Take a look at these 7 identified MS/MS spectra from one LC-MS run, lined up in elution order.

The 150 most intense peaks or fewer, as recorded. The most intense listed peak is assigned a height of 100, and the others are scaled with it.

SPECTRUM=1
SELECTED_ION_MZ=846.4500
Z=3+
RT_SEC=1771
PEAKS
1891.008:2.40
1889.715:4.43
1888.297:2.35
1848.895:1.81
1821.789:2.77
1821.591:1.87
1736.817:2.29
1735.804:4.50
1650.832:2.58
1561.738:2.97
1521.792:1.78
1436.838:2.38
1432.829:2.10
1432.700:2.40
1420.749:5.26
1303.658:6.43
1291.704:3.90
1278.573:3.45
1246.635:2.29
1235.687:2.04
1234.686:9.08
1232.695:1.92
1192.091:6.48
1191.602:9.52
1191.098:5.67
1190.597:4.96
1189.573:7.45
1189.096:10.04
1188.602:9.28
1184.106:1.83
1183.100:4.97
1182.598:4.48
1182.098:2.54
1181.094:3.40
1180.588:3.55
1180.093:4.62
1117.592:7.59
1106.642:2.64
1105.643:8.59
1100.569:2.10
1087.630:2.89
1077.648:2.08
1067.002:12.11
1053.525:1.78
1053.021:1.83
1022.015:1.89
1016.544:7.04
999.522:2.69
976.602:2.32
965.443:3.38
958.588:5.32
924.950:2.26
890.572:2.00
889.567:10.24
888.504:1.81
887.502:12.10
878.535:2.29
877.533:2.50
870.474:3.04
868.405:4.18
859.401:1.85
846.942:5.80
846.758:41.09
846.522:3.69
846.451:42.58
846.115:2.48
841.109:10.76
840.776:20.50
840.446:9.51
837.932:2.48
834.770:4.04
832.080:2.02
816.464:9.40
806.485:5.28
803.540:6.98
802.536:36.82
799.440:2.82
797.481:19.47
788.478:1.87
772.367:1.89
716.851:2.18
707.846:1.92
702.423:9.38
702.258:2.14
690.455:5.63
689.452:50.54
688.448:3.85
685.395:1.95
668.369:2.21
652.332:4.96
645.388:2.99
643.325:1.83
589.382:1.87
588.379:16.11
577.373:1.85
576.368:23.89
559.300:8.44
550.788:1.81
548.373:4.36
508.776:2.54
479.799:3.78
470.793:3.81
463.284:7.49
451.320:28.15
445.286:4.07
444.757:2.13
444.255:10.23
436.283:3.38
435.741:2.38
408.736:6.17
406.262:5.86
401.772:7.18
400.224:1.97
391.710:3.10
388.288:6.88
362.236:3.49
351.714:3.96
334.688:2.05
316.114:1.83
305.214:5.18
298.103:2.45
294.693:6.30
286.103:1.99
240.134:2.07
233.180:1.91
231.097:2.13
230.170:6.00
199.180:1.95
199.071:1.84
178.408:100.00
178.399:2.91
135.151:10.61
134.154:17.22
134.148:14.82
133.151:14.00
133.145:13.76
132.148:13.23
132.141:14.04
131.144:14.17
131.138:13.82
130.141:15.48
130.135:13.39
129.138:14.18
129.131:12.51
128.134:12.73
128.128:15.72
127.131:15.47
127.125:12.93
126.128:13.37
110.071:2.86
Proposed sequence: [TMTpro]-GTILISSEEGETEANNHK[TMTpro]
Assignment confidence: 0.99
Mass error: +0.6 ppm; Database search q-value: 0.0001; Residues whose order the peaks leave open: none
What each peak is:
  110.071 H immonium
  126.128 reporter
  127.125 reporter
  127.131 reporter
  128.128 reporter
  128.134 reporter
  129.131 reporter
  129.138 reporter
  130.135 reporter
  130.141 reporter
  131.138 reporter
  131.144 reporter
  132.141 reporter
  132.148 reporter
  133.145 reporter
  133.151 reporter
  134.148 reporter
  134.154 reporter
  135.151 reporter
  231.097 internal ET
  294.693 y2^2
  298.103 internal EEG-H2O
  305.214 cleaved tag
  316.114 internal EEG
  351.714 y3^2
  362.236 b1
  400.224 y4-NH3^2
  408.736 y4^2
  435.741 y5-NH3^2
  444.255 y5^2
  444.757 y5^2 13C
  451.320 y1
  463.284 b2
  508.776 y6^2
  548.373 a3
  550.788 y7-NH3^2
  559.300 y7^2
  576.368 b3
  577.373 b3 13C
  588.379 y2
  589.382 y2 13C
  643.325 y9-H2O^2
  652.332 y9^2
  685.395 y3-NH3
  689.452 b4
  690.455 b4 13C
  702.423 y3
  707.846 y10-H2O^2
  716.851 y10^2
  772.367 y11-H2O^2
  799.440 y4-NH3
  802.536 b5
  803.540 b5 13C
  816.464 y4
  840.446 parent-H2O^3
  840.776 parent-NH3^3
  841.109 parent-NH3^3 13C
  846.451 parent^3
  859.401 y13-H2O^2
  868.405 y13^2
  870.474 y5-NH3
  887.502 y5
  888.504 y5 13C
  889.567 b6
  890.572 b6 13C
  924.950 y14^2
  958.588 b7-H2O
  976.602 b7
  999.522 y6-NH3
  1016.544 y6
  1077.648 a8
  1087.630 b8-H2O
  1100.569 y7-NH3
  1105.643 b8
  1106.642 b8 13C
  1117.592 y7
  1234.686 b9
  1235.687 b9 13C
  1246.635 y8
  1291.704 b10
  1303.658 y9
  1420.749 b11
  1432.700 y10
  1521.792 b12
  1561.738 y11
  1650.832 b13
  1735.804 y13
  1736.817 y13 13C
  1848.895 y14

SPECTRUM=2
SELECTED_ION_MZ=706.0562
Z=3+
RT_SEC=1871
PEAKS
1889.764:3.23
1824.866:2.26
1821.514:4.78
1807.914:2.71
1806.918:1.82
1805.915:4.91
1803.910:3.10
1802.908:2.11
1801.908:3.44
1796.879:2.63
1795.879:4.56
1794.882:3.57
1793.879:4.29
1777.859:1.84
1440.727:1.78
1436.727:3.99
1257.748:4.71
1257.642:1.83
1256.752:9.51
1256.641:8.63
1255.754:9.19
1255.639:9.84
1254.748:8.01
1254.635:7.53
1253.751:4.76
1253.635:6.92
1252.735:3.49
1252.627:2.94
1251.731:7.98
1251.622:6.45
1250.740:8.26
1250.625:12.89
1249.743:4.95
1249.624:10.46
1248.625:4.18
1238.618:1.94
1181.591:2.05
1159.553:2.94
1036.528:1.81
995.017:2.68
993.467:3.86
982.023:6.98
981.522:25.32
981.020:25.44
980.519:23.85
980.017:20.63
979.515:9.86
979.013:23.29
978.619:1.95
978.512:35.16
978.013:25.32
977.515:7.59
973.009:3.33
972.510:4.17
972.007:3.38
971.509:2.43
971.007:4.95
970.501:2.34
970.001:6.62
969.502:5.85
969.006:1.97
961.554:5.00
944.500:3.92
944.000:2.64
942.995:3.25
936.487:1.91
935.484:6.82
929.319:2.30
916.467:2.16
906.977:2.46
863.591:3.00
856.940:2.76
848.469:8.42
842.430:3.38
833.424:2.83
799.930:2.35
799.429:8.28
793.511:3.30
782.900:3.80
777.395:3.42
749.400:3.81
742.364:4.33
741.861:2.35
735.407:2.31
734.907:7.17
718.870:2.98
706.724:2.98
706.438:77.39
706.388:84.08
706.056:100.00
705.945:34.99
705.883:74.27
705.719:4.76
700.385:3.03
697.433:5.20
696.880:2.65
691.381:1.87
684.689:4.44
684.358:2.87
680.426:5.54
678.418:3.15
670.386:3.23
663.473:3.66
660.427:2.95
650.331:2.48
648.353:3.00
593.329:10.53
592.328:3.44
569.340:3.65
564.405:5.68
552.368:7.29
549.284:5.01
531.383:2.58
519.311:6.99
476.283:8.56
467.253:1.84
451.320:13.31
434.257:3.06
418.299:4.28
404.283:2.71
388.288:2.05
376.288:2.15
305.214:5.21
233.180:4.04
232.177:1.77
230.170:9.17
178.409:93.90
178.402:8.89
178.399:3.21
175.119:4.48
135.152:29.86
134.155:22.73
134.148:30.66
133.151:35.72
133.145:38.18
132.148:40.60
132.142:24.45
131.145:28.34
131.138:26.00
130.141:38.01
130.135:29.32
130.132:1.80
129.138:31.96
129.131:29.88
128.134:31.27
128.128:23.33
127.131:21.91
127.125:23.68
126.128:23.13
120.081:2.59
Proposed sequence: [TMTpro]-VDEERENFLQTK[TMTpro]
Assignment confidence: 0.99
Mass error: +0.5 ppm; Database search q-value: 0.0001; Residues whose order the peaks leave open: E6-F8
What each peak is:
  120.081 F immonium
  126.128 reporter
  127.125 reporter
  127.131 reporter
  128.128 reporter
  128.134 reporter
  129.131 reporter
  129.138 reporter
  130.132 reporter
  130.135 reporter
  130.141 reporter
  131.138 reporter
  131.145 reporter
  132.142 reporter
  132.148 reporter
  133.145 reporter
  133.151 reporter
  134.148 reporter
  134.155 reporter
  135.152 reporter
  305.214 cleaved tag
  376.288 a1
  404.283 b1
  451.320 y1
  467.253 b5^2
  519.311 b2
  552.368 y2
  648.353 b3
  670.386 y8^2
  680.426 y3
  700.385 parent-NH3^3
  706.056 parent^3
  706.388 parent^3 13C
  706.724 parent^3 13C2
  718.870 b9^2
  734.907 y9^2
  735.407 y9^2 13C
  749.400 a4
  777.395 b4
  782.900 b10^2
  793.511 y4
  799.429 y10^2
  799.930 y10^2 13C
  833.424 b11^2
  856.940 y11^2
  916.467 b5-NH3
  1159.553 b7-NH3
  1436.727 b9
Further peaks fit a co-eluting peptide: [TMTpro]-LIEC[Carbamidomethyl]DTLSR, charge 2, m/z 705.88; its peaks: y1 175.119, y4 476.283, b2 531.383, b3 660.427, b5 935.484, y8 993.467, b6 1036.528

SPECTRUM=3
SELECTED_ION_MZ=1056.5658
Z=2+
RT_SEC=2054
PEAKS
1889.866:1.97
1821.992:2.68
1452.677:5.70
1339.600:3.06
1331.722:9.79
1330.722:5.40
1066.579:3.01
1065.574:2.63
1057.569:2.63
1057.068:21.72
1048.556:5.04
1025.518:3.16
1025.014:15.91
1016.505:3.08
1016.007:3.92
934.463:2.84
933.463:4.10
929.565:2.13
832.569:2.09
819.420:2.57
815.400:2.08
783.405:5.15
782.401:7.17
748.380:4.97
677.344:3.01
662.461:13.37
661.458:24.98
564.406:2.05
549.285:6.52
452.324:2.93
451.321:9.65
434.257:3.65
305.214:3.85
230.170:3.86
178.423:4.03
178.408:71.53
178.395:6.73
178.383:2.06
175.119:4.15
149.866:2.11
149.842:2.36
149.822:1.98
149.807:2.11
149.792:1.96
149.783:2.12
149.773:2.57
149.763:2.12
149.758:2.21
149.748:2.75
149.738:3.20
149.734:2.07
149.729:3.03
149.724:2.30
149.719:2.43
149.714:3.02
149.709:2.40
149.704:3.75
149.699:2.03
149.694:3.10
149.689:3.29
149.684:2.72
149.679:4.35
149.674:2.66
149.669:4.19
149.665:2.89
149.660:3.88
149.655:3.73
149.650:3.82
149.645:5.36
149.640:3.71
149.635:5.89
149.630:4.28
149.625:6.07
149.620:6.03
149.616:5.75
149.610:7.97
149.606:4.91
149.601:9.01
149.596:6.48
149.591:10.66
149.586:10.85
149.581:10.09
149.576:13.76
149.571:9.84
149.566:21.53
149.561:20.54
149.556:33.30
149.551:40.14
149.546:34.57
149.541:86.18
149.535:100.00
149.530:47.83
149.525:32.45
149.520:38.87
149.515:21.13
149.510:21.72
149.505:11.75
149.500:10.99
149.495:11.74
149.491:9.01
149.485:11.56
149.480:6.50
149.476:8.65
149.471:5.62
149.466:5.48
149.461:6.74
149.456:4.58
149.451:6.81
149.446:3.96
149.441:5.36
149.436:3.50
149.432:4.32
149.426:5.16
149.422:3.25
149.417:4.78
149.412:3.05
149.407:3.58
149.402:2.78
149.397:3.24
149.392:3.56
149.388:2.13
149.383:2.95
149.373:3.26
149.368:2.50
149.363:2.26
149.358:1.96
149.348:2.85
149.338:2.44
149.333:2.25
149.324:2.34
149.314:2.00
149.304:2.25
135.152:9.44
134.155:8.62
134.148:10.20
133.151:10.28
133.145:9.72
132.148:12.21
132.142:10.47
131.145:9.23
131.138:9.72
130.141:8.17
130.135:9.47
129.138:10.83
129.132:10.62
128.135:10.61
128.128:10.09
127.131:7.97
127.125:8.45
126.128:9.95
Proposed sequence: [TMTpro]-EDQAANTSC[Carbamidomethyl]GLPLK[TMTpro]
Assignment confidence: 0.90
Mass error: -0.4 ppm; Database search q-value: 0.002; Residues whose order the peaks leave open: T7-L11
What each peak is:
  126.128 reporter
  127.125 reporter
  127.131 reporter
  128.128 reporter
  128.135 reporter
  129.132 reporter
  129.138 reporter
  130.135 reporter
  130.141 reporter
  131.138 reporter
  131.145 reporter
  132.142 reporter
  132.148 reporter
  133.145 reporter
  133.151 reporter
  134.148 reporter
  134.155 reporter
  135.152 reporter
  305.214 cleaved tag
  434.257 b1
  451.321 y1
  452.324 y1 13C
  549.285 b2
  564.406 y2
  661.458 y3
  662.461 y3 13C
  677.344 b3
  748.380 b4
  819.420 b5
  933.463 b6
  934.463 b6 13C

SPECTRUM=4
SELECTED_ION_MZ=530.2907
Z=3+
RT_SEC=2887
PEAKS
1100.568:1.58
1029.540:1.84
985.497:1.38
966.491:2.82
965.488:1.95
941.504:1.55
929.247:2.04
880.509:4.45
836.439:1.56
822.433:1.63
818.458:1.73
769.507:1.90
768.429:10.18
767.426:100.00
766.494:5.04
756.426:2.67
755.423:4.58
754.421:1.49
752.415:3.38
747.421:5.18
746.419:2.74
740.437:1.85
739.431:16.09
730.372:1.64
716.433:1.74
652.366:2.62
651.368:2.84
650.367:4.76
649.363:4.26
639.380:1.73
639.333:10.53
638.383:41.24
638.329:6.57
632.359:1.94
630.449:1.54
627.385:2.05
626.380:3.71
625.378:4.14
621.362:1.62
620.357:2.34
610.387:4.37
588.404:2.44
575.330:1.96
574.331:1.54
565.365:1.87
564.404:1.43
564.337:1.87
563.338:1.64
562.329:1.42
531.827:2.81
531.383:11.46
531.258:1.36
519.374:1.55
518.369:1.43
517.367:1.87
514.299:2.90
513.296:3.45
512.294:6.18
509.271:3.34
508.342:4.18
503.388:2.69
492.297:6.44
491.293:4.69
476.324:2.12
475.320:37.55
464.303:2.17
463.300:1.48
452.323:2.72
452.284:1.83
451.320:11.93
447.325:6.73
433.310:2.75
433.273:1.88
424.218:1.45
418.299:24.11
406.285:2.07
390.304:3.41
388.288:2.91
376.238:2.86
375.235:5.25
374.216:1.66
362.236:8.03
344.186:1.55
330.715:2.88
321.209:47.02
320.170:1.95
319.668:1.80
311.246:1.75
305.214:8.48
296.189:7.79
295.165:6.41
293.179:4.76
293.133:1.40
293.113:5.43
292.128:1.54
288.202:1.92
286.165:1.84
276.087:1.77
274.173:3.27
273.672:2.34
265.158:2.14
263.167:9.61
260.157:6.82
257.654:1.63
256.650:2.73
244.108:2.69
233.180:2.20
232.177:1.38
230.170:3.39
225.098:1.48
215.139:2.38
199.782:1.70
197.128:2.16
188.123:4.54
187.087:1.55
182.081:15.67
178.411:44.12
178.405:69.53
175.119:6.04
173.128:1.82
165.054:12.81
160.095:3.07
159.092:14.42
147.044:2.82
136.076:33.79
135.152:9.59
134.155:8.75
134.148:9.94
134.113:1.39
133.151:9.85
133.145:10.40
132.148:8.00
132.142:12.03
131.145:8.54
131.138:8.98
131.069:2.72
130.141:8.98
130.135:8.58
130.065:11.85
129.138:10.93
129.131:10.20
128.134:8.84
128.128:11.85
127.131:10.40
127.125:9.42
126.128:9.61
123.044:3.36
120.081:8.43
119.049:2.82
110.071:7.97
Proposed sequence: [TMTpro]-WASWELHSLR
Assignment confidence: 0.90
Mass error: +1.3 ppm; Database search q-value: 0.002; Residues whose order the peaks leave open: none
What each peak is:
  110.071 H immonium
  126.128 reporter
  127.125 reporter
  127.131 reporter
  128.128 reporter
  128.134 reporter
  129.131 reporter
  129.138 reporter
  130.135 reporter
  130.141 reporter
  131.138 reporter
  131.145 reporter
  132.142 reporter
  132.148 reporter
  133.145 reporter
  133.151 reporter
  134.148 reporter
  134.155 reporter
  135.152 reporter
  159.092 W immonium
  160.095 W immonium 13C
  175.119 y1
  188.123 y3^2
  256.650 y4^2
  288.202 y2
  305.214 cleaved tag
  375.235 y3
  376.238 y3 13C
  463.300 a1
  491.293 b1
  512.294 y4
  513.296 y4 13C
  562.329 b2
  625.378 y5
  649.363 b3
  754.421 y6

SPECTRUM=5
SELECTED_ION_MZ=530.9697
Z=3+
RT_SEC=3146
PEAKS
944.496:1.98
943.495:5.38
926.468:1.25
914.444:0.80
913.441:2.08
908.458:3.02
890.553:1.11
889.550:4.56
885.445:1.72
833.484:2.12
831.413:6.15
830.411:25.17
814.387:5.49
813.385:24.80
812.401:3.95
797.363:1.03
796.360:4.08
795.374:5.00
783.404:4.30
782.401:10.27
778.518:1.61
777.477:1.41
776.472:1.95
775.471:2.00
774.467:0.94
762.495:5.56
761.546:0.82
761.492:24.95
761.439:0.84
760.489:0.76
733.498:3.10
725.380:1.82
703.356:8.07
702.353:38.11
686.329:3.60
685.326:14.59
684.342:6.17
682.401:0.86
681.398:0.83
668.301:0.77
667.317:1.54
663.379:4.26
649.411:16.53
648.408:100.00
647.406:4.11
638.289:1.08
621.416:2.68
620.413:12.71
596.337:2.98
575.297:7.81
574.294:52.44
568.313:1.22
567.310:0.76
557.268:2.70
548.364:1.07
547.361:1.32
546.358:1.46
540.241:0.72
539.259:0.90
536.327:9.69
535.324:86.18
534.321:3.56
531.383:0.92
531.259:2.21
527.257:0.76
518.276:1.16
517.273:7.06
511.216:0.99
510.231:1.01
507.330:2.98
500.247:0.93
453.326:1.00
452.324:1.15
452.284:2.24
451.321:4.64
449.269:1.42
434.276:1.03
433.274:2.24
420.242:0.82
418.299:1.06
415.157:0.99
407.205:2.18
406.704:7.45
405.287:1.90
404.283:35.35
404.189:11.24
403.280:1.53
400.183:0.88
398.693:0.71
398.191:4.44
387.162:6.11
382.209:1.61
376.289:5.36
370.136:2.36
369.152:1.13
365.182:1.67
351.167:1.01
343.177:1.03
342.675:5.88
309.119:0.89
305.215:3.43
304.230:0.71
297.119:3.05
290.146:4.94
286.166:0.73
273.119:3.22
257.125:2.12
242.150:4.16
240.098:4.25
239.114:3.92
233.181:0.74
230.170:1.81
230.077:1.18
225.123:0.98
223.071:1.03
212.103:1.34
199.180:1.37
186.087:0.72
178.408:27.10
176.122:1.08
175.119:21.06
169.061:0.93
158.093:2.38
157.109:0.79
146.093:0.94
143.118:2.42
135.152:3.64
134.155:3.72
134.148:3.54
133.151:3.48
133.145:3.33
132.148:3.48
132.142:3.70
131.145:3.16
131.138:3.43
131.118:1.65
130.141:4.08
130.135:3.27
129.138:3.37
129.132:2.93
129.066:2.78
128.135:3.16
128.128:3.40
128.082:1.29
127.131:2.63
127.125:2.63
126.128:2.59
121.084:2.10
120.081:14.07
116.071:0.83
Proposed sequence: [TMTpro]-VMLLQQGLNDR
Assignment confidence: 0.99
Mass error: -0.7 ppm; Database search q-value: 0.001; Residues whose order the peaks leave open: none
What each peak is:
  126.128 reporter
  127.125 reporter
  127.131 reporter
  128.128 reporter
  128.135 reporter
  129.132 reporter
  129.138 reporter
  130.135 reporter
  130.141 reporter
  131.138 reporter
  131.145 reporter
  132.142 reporter
  132.148 reporter
  133.145 reporter
  133.151 reporter
  134.148 reporter
  134.155 reporter
  135.152 reporter
  157.109 y1-H2O
  158.093 y1-NH3
  175.119 y1
  176.122 y1 13C
  186.087 internal QG
  230.077 internal ND
  242.150 internal LQ
  257.125 internal QQ
  273.119 y2-NH3
  290.146 y2
  305.215 cleaved tag
  342.675 y6-H2O^2
  343.177 y6-H2O^2 13C
  376.289 a1
  387.162 y3-NH3
  400.183 internal GLND
  404.189 y3
  404.283 b1
  405.287 b1 13C
  406.704 y7-H2O^2
  407.205 y7-H2O^2 13C
  500.247 y4-NH3
  507.330 a2
  517.273 y4
  518.276 y4 13C
  535.324 b2
  536.327 b2 13C
  557.268 y5-NH3
  574.294 y5
  575.297 y5 13C
  620.413 a3
  621.416 a3 13C
  648.408 b3
  649.411 b3 13C
  684.342 y6-H2O
  685.326 y6-NH3
  686.329 y6-NH3 13C
  702.353 y6
  703.356 y6 13C
  733.498 a4
  761.492 b4
  762.495 b4 13C
  812.401 y7-H2O
  813.385 y7-NH3
  814.387 y7-NH3 13C
  830.411 y7
  831.413 y7 13C
  889.550 b5
  890.553 b5 13C
  926.468 y8-NH3
  943.495 y8
  944.496 y8 13C

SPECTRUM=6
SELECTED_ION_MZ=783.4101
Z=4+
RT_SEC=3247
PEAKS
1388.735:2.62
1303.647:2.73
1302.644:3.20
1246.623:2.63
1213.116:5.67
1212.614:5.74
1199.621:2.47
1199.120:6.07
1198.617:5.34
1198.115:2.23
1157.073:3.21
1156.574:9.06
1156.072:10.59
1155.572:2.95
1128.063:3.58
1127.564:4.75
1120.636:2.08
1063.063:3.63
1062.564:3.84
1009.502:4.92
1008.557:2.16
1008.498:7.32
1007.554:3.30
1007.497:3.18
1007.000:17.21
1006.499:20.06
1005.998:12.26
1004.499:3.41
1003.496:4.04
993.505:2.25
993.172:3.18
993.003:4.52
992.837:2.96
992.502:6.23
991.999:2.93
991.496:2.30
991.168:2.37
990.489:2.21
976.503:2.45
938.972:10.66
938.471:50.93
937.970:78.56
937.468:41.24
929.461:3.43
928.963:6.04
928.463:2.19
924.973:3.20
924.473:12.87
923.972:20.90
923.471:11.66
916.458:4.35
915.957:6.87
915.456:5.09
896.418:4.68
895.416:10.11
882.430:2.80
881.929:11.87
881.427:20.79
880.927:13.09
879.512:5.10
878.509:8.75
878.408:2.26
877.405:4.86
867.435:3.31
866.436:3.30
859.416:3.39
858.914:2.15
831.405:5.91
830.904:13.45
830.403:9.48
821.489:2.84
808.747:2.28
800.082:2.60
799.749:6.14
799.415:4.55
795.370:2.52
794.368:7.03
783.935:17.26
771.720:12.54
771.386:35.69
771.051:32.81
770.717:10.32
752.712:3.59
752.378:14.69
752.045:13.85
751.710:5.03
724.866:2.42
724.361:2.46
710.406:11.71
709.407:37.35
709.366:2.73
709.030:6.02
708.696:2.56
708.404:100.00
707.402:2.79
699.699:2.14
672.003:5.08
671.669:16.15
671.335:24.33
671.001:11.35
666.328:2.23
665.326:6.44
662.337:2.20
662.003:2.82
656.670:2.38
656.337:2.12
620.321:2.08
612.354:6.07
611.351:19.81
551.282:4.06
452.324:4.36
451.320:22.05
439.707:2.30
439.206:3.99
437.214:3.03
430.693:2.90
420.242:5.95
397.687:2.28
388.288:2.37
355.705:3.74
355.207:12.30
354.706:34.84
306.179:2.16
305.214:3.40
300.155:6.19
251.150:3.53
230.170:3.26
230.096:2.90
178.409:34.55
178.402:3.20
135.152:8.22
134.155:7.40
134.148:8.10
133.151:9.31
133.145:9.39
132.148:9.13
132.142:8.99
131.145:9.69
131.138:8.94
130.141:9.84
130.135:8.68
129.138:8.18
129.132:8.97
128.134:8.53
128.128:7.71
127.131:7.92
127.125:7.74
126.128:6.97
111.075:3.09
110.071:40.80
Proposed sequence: [TMTpro]-DMNETLPGERPDTIHLEGLPC[Carbamidomethyl]K[TMTpro]
Assignment confidence: 0.99
Mass error: +0.9 ppm; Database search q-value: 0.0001; Residues whose order the peaks leave open: P7-R10, P11-D12
What each peak is:
  110.071 H immonium
  111.075 H immonium 13C
  126.128 reporter
  127.125 reporter
  127.131 reporter
  128.128 reporter
  128.134 reporter
  129.132 reporter
  129.138 reporter
  130.135 reporter
  130.141 reporter
  131.138 reporter
  131.145 reporter
  132.142 reporter
  132.148 reporter
  133.145 reporter
  133.151 reporter
  134.148 reporter
  134.155 reporter
  135.152 reporter
  251.150 internal IH
  300.155 internal LEG
  305.214 cleaved tag
  306.179 y2^2
  354.706 y3^2
  355.207 y3^2 13C
  355.705 y3^2 13C2
  420.242 b1
  437.214 internal HLEG
  451.320 y1
  452.324 y1 13C
  551.282 b2
  611.351 y2
  612.354 y2 13C
  665.326 b3
  666.328 b3 13C
  671.001 b15^3
  671.335 b15^3 13C
  671.669 b15^3 13C2
  672.003 b15^3 13C3
  708.404 y3
  708.696 b16^3
  709.030 b16^3 13C
  709.366 b16^3 13C2
  724.361 b10^2
  724.866 b10^2 13C
  751.710 b17^3
  770.717 b18^3
  794.368 b4
  795.370 b4 13C
  821.489 y4
  830.403 b12^2
  830.904 b12^2 13C
  831.405 b12^2 13C2
  877.405 b5-H2O
  878.408 b5-H2O 13C
  878.509 y5
  879.512 y5 13C
  880.927 b13^2
  881.427 b13^2 13C
  881.929 b13^2 13C2
  882.430 b13^2 13C3
  895.416 b5
  896.418 b5 13C
  928.463 b14-H2O^2
  928.963 b14-NH3^2
  929.461 b14-NH3^2 13C
  937.468 b14^2
  937.970 b14^2 13C
  938.471 b14^2 13C2
  938.972 b14^2 13C3
  990.489 b6-H2O
  991.496 b6-H2O 13C
  1005.998 b15^2
  1006.499 b15^2 13C
  1007.000 b15^2 13C2
  1007.497 b15^2 13C3
  1007.554 y6
  1008.498 b6
  1008.557 y6 13C
  1009.502 b6 13C
  1120.636 y7
  1155.572 b18^2

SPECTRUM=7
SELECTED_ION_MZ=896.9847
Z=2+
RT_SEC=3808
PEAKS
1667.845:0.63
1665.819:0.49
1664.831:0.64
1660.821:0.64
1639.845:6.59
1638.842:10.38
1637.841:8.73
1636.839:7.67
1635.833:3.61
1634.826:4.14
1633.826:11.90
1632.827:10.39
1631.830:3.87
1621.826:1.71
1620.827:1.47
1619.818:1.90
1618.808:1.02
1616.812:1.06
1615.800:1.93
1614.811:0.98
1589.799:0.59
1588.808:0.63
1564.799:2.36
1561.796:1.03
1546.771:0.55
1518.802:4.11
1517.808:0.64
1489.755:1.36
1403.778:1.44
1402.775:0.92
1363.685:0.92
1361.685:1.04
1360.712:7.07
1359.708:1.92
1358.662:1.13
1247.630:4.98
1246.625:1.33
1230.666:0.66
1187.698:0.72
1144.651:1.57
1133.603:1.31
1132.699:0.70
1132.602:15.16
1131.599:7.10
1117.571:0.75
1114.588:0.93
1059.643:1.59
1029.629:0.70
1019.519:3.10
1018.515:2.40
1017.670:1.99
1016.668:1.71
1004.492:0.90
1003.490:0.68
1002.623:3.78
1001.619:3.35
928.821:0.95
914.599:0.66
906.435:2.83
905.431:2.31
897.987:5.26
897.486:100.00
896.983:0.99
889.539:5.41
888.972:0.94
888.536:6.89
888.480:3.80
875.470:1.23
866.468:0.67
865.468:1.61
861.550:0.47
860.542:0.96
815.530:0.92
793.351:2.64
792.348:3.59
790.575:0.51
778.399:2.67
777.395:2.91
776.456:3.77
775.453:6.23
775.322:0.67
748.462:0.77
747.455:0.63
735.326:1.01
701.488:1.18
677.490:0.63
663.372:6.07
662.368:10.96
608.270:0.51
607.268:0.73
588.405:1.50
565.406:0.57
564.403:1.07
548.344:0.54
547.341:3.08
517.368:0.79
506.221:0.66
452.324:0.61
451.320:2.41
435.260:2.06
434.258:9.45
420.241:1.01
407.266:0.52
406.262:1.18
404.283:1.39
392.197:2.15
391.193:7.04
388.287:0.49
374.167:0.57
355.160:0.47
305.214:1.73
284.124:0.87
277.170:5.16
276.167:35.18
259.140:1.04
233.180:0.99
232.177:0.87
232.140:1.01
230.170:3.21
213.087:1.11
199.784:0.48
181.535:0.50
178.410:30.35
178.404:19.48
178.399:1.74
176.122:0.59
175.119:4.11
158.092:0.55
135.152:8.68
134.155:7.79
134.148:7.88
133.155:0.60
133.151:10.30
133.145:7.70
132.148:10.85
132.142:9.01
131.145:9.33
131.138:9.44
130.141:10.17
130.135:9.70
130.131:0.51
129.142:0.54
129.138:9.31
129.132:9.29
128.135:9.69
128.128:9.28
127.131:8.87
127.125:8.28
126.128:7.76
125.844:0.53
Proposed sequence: [TMTpro]-EIDLLLGQTDDTR
Assignment confidence: 0.99
Mass error: +0.5 ppm; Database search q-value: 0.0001; Residues whose order the peaks leave open: none
What each peak is:
  126.128 reporter
  127.125 reporter
  127.131 reporter
  128.128 reporter
  128.135 reporter
  129.132 reporter
  129.138 reporter
  129.142 reporter
  130.131 reporter
  130.135 reporter
  130.141 reporter
  131.138 reporter
  131.145 reporter
  132.142 reporter
  132.148 reporter
  133.145 reporter
  133.151 reporter
  133.155 reporter
  134.148 reporter
  134.155 reporter
  135.152 reporter
  158.092 y1-NH3
  175.119 y1
  176.122 y1 13C
  259.140 y2-NH3
  276.167 y2
  277.170 y2 13C
  305.214 cleaved tag
  374.167 y3-NH3
  391.193 y3
  392.197 y3 13C
  406.262 a1
  407.266 a1 13C
  434.258 b1
  435.260 b1 13C
  506.221 y4
  547.341 b2
  548.344 b2 13C
  607.268 y5
  608.270 y5 13C
  662.368 b3
  663.372 b3 13C
  735.326 y6
  747.455 a4
  775.322 y7-NH3
  775.453 b4
  776.456 b4 13C
  792.348 y7
  793.351 y7 13C
  860.542 a5
  861.550 a5 13C
  888.536 b5
  889.539 b5 13C
  896.983 parent^2
  905.431 y8
  1001.619 b6
  1002.623 b6 13C
  1018.515 y9
  1131.599 y10
  1246.625 y11
  1359.708 y12
  1402.775 b10
  1403.778 b10 13C
  1517.808 b11

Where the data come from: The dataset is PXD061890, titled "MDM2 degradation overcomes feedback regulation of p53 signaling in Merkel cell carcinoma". Taxon: Homo sapiens. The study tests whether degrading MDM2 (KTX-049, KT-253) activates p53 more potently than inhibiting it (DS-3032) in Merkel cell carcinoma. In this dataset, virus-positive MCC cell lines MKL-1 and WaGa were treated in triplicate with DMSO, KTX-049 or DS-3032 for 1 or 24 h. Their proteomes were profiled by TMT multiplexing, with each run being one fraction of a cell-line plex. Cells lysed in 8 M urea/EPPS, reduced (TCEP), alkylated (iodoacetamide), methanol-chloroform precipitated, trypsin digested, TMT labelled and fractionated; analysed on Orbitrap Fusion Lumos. Enzymatic digestion was performed using trypsin. Data were collected with HCD fragmentation on Orbitrap Fusion Lumos.